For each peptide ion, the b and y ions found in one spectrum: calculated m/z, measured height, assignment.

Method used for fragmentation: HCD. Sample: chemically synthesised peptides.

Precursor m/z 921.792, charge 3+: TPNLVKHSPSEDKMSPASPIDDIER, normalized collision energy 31
- 175.119 : 424 (y1)
- 199.108 : 236 (b2)
- 313.151 : 170 (b3)
- 417.246 : 278 (y3)
- 426.235 : 382 (b4)
- 525.303 : 160 (b5)
- 531.291 : 387 (b10^2)
- 532.273 : 354 (y4)
- 556.783 : 80 (y10^2)
- 600.299 : 113 (y11^2)
- 647.299 : 142 (y5)
- 653.325 : 79 (b12^2)
- 717.373 : 169 (b13^2)
- 729.867 : 132 (y13^2)
- 782.893 : 155 (b14^2)
- 787.380 : 247 (y14^2)
- 826.409 : 267 (b15^2)
- 857.436 : 474 (y7)
- 877.489 : 156 (b8)
- 943.944 : 69 (y17^2)
- 944.468 : 449 (y8)
- 987.460 : 132 (y18^2)
- 1015.505 : 192 (y9)
- 1055.989 : 114 (y19^2)
- 1112.558 : 999 (y10)
- 1190.616 : 91 (b11)
- 1199.590 : 618 (y11)
- 1305.643 : 72 (b12)
- 1330.631 : 408 (y12)

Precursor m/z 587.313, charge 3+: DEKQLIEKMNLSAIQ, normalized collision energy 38
- 147.076 : 999 (y1)
- 245.077 : 163 (b2)
- 260.160 : 162 (y2)
- 373.172 : 129 (b3)
- 501.230 : 332 (b4)
- 614.314 : 309 (b5)
- 615.313 : 173 (b10^2)
- 645.357 : 77 (y6)
- 671.855 : 77 (b11^2)
- 715.371 : 60 (b12^2)
- 727.398 : 148 (b6)
- 750.890 : 71 (b13^2)
- 856.441 : 115 (b7)

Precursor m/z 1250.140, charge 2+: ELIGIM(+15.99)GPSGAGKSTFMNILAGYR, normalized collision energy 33
- 175.119 : 547 (y1)
- 243.134 : 959 (b2)
- 395.204 : 529 (y3)
- 413.239 : 724 (b4)
- 466.241 : 542 (y4)
- 526.324 : 354 (b5)
- 579.325 : 661 (y5)
- 885.454 : 539 (y17^2)
- 913.965 : 770 (y18^2)
- 914.465 : 725 (b9)
- 937.492 : 377 (y8)
- 1185.609 : 394 (y10)
- 1185.619 : 394 (y23^2)
- 1272.641 : 800 (y11)
- 1457.757 : 999 (y13)
- 1585.816 : 462 (y15)
- 1769.900 : 375 (y17)

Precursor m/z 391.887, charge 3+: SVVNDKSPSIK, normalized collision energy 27
- 147.113 : 101 (y1)
- 187.108 : 153 (b2)
- 222.644 : 13 (y4^2)
- 260.197 : 24 (y2)
- 266.160 : 6 (y5^2)
- 286.176 : 7 (b3)
- 330.208 : 13 (y6^2)
- 347.229 : 16 (y3)
- 387.721 : 47 (y7^2)
- 444.282 : 120 (y4)
- 444.743 : 354 (y8^2)
- 457.733 : 99 (b9^2)
- 494.277 : 999 (y9^2)
- 515.246 : 3 (b5)
- 531.314 : 140 (y5)
- 543.811 : 96 (y10^2)
- 643.341 : 3 (b6)
- 659.409 : 73 (y6)
- 730.373 : 6 (b7)
- 774.436 : 146 (y7)
- 888.479 : 83 (y8)
- 914.458 : 3 (b9)

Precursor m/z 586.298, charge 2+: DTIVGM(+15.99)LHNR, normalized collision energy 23
- 175.119 : 32 (y1)
- 217.082 : 119 (b2)
- 289.162 : 137 (y2)
- 330.166 : 397 (b3)
- 372.185 : 88 (y6^2)
- 421.719 : 369 (y7^2)
- 426.221 : 147 (y3)
- 429.234 : 173 (b4)
- 478.261 : 389 (y8^2)
- 486.256 : 27 (b5)
- 528.785 : 187 (y9^2)
- 539.305 : 87 (y4)
- 633.291 : 30 (b6)
- 686.340 : 82 (y5)
- 743.362 : 999 (y6)
- 746.375 : 27 (b7)
- 842.430 : 599 (y7)
- 883.434 : 92 (b8)
- 955.514 : 95 (y8)
- 997.477 : 40 (b9)

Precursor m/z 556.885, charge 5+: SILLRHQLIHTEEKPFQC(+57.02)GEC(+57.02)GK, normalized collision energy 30
- 147.113 : 222 (y1)
- 201.123 : 750 (b2)
- 204.134 : 174 (y2)
- 314.207 : 69 (b3)
- 355.633 : 42 (y6^2)
- 364.165 : 214 (y3)
- 424.759 : 52 (b7^2)
- 481.301 : 74 (b8^2)
- 493.197 : 37 (y8^2)
- 493.208 : 37 (y4)
- 537.843 : 73 (b9^2)
- 541.723 : 180 (y9^2)
- 550.229 : 307 (y5)
- 569.580 : 410 (y14^3)
- 606.372 : 53 (b10^2)
- 607.275 : 83 (y15^3)
- 644.970 : 50 (y16^3)
- 670.292 : 131 (y11^2)
- 710.260 : 361 (y6)
- 733.342 : 84 (y18^3)
- 734.813 : 102 (y12^2)
- 785.337 : 999 (y13^2)
- 838.318 : 93 (y7)
- 853.867 : 266 (y14^2)
- 1082.439 : 177 (y9)